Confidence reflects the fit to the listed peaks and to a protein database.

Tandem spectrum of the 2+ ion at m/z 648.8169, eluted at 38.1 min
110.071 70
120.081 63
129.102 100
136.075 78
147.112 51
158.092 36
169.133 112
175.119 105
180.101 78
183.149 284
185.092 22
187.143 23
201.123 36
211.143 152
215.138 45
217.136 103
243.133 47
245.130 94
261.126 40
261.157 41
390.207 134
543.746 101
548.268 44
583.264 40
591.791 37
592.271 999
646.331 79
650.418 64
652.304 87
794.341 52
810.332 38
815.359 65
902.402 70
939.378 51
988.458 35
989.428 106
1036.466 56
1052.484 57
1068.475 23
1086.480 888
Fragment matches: {"y1 +R": 175.119, "y4 +ASG": 390.207, "y6 +FN(+0.98)": 652.304, "y7 +Y": 815.359, "y8 +S": 902.402, "y9 +S": 989.428, "y10 +P": 1086.480, "y10^2": 543.746, "y11^2 +P": 592.271, "b2 +LP": 211.143, "y1-17": 158.092, "y10-18": 1068.475, "y11-18^2": 583.264, "a2": 183.149, "internal PS": 185.092, "F immonium": 120.081, "Y immonium": 136.075}
Rank 1: LPPSSYFN(+0.98)ASGR (90%)
Chemical formula: C58H85N15O19; Monoisotopic mass: 1295.6146 Da; Matched intensity: 71%; Bond coverage: 8 of 11; Source protein: Tripeptidyl-peptidase 1 (TPP1, O14773); Residues: 436-447; Measured neutral mass: 1295.619 Da; Order not fixed by the main ion series: F7-N8, A9-G11

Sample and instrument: The sample analysed here came from Homo sapiens. Fragmentation was carried out by HCD.